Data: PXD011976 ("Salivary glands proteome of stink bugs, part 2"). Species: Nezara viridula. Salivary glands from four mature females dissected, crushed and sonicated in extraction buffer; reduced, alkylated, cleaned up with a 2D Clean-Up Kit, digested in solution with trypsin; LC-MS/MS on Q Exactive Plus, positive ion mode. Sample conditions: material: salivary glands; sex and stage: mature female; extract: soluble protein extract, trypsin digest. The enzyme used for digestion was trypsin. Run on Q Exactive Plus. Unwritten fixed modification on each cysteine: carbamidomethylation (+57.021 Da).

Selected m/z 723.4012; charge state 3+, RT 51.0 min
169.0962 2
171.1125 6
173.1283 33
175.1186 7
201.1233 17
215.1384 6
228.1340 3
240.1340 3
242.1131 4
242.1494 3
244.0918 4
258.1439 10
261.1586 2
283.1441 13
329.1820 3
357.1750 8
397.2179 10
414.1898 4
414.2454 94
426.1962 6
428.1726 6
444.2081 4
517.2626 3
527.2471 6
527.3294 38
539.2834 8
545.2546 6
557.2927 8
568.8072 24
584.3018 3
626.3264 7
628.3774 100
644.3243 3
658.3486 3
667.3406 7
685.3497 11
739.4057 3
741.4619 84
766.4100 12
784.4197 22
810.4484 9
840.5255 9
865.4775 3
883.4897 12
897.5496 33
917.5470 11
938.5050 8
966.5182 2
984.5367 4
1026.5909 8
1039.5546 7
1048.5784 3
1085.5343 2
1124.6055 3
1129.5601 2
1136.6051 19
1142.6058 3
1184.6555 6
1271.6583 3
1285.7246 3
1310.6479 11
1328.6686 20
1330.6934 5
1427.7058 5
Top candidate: SLGADLQVVTGTEGVLTLPAAR [confident, 99%]
PTMs: none; Calculated monoisotopic mass: 2167.1848 Da; Error: -1.4 ppm; Residues the ladder does not order: S1-L2, G11-T12, P19-A21
Fragment matches:
internal PA 169.10
internal LG 171.11
a2 173.13
y1 175.12
b2 201.12
internal LT 215.14
internal QV 228.13
b3-H2O 240.13
internal LQ 242.15
internal GAD 244.09
b3 258.14
b4 329.18
internal DLQ 357.18
y4-NH3 397.22
y4 414.25
b5-H2O 426.20
b5 444.21
y5 527.33
b6-H2O 539.28
b6 557.29
y6 628.38
b7-H2O 667.34
b7 685.35
y7 741.46
b8-H2O 766.41
b8 784.42
y8 840.53
b9-H2O 865.48
b9 883.49
y9 897.55
b10-H2O 966.52
b10 984.54
y10 1026.59
b12 1142.61
y12 1184.66
b13 1271.66
b14-H2O 1310.65
b14 1328.67